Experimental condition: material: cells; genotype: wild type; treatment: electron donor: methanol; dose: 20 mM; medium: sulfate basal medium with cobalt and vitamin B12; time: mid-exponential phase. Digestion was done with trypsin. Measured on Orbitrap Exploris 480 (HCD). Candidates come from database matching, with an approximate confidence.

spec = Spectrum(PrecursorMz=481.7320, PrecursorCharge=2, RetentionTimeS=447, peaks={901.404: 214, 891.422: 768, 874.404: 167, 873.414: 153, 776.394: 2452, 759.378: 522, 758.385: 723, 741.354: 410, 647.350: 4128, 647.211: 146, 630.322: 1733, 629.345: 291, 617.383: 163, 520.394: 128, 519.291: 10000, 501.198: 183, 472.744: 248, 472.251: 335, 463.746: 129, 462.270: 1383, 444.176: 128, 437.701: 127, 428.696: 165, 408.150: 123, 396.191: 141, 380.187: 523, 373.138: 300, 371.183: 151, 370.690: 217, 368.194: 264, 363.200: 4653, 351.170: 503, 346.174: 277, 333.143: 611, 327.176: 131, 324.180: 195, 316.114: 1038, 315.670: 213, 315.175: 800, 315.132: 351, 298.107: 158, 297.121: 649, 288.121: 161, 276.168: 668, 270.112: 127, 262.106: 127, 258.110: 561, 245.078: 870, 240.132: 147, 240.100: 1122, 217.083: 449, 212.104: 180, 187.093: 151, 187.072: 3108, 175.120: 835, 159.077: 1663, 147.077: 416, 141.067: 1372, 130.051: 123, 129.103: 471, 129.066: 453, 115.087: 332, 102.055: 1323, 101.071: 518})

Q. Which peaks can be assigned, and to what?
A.
175.120: y(1)
276.168: y(2)
363.200: y(3)
462.270: y(4)
519.291: y(5)
647.350: y(6)
324.180: y(6)²⁺
776.394: y(7)
891.422: y(8)
187.072: b(2)
316.114: b(3)
444.176: b(4)
501.198: b(5)
346.174: y(3)-NH3
629.345: y(6)-H2O
630.322: y(6)-NH3
315.175: y(6)-H2O²⁺
758.385: y(7)-H2O
380.187: y(7)-NH3²⁺
873.414: y(8)-H2O
437.701: y(8)-NH3²⁺
298.107: b(3)-H2O
159.077: a(2)
288.121: a(3)
217.083: internal DE-CO
240.100: internal EQ-H2O
245.078: internal DE
258.110: internal EQ
297.121: internal EQG-H2O
315.132: internal EQG
373.138: internal DEQ
101.071: Q immonium
102.055: E immonium

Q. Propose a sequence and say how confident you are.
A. ADEQGVSTR
Certainty: confident, 99%

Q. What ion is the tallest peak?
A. The peak at m/z 519.291 is the ion y(5), which here means the last 5 residues (GVSTR), charge 1+.

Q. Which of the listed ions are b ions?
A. b2, b3, b4 and b5.